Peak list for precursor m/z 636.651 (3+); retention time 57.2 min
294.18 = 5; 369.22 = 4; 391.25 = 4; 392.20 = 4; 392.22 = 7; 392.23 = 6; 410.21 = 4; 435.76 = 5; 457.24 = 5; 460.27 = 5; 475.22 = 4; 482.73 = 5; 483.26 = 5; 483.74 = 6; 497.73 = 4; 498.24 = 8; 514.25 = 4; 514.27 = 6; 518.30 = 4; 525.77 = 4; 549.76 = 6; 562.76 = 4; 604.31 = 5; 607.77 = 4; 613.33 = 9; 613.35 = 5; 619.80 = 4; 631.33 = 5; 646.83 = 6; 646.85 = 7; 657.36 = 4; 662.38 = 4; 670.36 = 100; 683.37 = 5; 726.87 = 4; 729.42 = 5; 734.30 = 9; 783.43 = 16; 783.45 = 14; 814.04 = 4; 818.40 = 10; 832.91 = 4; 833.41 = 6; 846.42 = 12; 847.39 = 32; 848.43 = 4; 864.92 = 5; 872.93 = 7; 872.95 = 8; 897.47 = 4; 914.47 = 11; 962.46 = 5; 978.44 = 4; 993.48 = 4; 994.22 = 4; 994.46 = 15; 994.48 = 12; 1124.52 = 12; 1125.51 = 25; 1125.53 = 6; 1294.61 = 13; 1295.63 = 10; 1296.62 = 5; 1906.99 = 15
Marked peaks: 670.36 -> y6, 847.39 -> b7, 1125.51 -> b9, 783.43 -> y7, 994.46 -> b8, 914.47 -> y8, 1295.63 -> b11, 734.30 -> b6, 613.33 -> y5, 872.95 -> y15++, 392.22 -> y7++, 514.27 -> y4, 457.24 -> y3, 294.18 -> y2, 631.33 -> y11++, 497.73 -> b8++, 392.20 -> int LFM, 619.80 -> b10++
Peptide: YDN(+0.98)RPSLFMLGVGYKF
ID confidence: highly likely, 90%
Modifications: deamidation on N3
Theoretical neutral mass: 1906.9288 Da
Explained intensity: 50%
Stretches of unproven order: D2-P5, K15-F16

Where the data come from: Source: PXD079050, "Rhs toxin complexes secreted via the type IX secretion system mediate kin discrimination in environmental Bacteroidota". The origin of the sample is Chryseobacterium nematophagum. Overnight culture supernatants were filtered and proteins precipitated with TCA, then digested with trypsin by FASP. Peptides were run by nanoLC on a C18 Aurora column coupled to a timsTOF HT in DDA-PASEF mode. The sample: material: culture supernatant (secreted proteins); genotype: wild type; time: overnight culture; extract: TCA precipitation. Proteins were proteolysed with trypsin. Data were collected on timsTOF HT.